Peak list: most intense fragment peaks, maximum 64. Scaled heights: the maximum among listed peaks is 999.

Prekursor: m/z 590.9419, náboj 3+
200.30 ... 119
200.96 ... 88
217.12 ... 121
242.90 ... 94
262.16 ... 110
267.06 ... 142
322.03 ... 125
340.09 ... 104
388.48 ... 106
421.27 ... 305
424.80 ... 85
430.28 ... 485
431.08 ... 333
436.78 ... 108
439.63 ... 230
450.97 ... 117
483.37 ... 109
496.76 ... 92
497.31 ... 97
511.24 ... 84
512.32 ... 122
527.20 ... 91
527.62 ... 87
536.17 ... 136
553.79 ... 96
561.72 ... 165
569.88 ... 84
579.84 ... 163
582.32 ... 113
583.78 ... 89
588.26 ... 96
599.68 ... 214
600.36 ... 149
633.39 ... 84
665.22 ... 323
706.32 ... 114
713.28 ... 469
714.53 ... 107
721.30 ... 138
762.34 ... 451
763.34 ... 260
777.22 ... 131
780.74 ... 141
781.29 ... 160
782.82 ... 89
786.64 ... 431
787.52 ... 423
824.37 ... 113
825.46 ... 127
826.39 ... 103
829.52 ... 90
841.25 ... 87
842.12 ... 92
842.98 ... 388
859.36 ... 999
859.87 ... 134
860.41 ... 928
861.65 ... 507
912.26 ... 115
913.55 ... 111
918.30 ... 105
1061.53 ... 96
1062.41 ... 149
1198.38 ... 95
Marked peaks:
  322.03 y2
  421.27 y3
  536.17 y4
  665.22 y5
  762.34 y6
  859.36 y7
  430.28 y7++
  1061.53 y9
  1198.38 y10
  599.68 y10++
  721.30 y12++
  786.64 y13++
  912.26 b8
  553.79 b10++
  763.34 y6 13C
Proposed peptide: AQMIEHSDPPEDVFR
Chance of being right: 99%
Alternatives: none
Chemical formula: C76H115N21O26S; Calculated monoisotopic mass: 1769.8043 Da; Mass error: -0.2 ppm; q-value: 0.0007; Neutral mass: 1769.804 Da; Peptide ends: one end was not made by the enzyme; Stretches of unproven order: A1-Q2, I4-E5, S7-D8, F14-R15

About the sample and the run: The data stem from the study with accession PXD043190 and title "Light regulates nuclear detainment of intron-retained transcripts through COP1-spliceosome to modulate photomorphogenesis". Organism of origin: Arabidopsis thaliana. Peptides were generated by digestion with trypsin. How were the spectra acquired? On Orbitrap Fusion, using HCD. Fragments were measured at unit resolution, so match them within 0.5 m/z.